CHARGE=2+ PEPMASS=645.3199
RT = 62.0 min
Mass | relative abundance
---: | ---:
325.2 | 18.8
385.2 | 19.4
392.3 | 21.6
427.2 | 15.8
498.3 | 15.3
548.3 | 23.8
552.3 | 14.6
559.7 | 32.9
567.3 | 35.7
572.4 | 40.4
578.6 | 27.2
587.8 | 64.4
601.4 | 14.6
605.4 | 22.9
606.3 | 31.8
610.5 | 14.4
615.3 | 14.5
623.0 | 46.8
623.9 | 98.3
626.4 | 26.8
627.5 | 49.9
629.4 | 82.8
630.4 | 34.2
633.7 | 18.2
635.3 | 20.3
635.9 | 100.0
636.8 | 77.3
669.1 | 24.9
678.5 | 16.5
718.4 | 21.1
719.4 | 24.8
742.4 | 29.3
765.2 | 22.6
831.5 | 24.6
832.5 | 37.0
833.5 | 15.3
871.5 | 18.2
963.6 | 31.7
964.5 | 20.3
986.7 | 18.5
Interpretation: [Carbamyl]-LFDELGPHYR
Confidence: very likely
Not ruled out: none
Elemental formula: C59H84N16O17
Bonds covered: 5 of 9
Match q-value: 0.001
Protein match: Large ribosomal subunit protein bL17 (rplQ, A0A1E7YTW0)
Interpreted peaks: [(629.4, "y5"), (572.4, "y4"), (567.3, "y9^2+"), (630.4, "y5 isotope"), (742.4, "y6"), (548.3, "b4"), (718.4, "b6"), (871.5, "y7")]

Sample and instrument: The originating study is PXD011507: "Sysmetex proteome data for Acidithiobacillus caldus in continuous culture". The origin of the sample is Acidithiobacillus caldus. The sample: strain: DSM 8584; genome: GCF_000175575.2; setting: axenic continuous culture, 38 °C; medium: Mackintosh basal salt medium with 5 mM potassium tetrathionate, pH 2.0. Enzyme: trypsin. Fragmentation was carried out by CID, with LTQ Orbitrap Elite as the instrument. Expect fragment mass errors of up to 0.5 m/z.